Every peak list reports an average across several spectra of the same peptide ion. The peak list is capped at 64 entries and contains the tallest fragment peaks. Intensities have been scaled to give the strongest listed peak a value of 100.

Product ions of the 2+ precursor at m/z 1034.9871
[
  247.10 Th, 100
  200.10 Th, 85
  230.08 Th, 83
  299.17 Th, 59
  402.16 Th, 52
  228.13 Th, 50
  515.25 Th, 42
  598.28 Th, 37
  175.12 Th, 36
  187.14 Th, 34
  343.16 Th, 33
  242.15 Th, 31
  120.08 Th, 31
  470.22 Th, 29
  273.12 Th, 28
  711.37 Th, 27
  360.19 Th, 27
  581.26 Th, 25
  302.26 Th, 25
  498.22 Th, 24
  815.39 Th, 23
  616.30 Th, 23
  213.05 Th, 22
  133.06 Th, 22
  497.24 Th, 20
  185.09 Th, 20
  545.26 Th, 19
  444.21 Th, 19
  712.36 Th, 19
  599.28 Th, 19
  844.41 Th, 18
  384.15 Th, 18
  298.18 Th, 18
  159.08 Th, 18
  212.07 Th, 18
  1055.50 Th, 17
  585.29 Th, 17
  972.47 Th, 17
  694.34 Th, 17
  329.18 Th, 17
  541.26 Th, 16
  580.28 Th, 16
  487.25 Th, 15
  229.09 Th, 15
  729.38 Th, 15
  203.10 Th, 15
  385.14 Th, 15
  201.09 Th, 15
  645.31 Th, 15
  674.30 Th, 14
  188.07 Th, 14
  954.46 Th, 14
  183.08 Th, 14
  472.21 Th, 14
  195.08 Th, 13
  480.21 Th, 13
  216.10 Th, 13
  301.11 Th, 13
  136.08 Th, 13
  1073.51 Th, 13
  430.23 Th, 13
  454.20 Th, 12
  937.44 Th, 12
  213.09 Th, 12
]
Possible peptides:
1. TGNELTLDGATFSAETTLNN [99%]
PTMs: none
Molecular formula: C86H137N23O36
Calculated monoisotopic mass: 2067.9597 Da
Matched intensity: 60%
Peak annotations: 120.08 is imm. F, 133.06 is y(1), 159.08 is b(2), 183.08 is internal AE-H2O, 185.09 is internal TT-H2O, 201.09 is internal AE, 203.10 is internal TT, 228.13 is internal LN, 229.09 is y(2)-H2O, 230.08 is y(2)-NH3, 247.10 is y(2), 273.12 is b(3), 301.11 is internal GNE, 329.18 is internal TLN, 343.16 is y(3)-NH3, 360.19 is y(3), 384.15 is b(4)-H2O, 385.14 is b(4)-NH3, 402.16 is b(4), 430.23 is internal TTLN, 444.21 is y(4)-NH3, 487.25 is a(5), 497.24 is b(5)-H2O, 498.22 is b(5)-NH3, 515.25 is b(5), 545.26 is y(5)-NH3, 598.28 is b(6)-H2O, 599.28 is b(6)-H2O M+1, 616.30 is b(6), 674.30 is y(6)-NH3, 711.37 is b(7)-H2O, 729.38 is b(7), 844.41 is b(8), 954.46 is b(10)-H2O, 972.47 is b(10), 1055.50 is b(11)-H2O, 1073.51 is b(11)

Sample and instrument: The sample was sourced from Escherichia coli. Fragment ions were generated by HCD.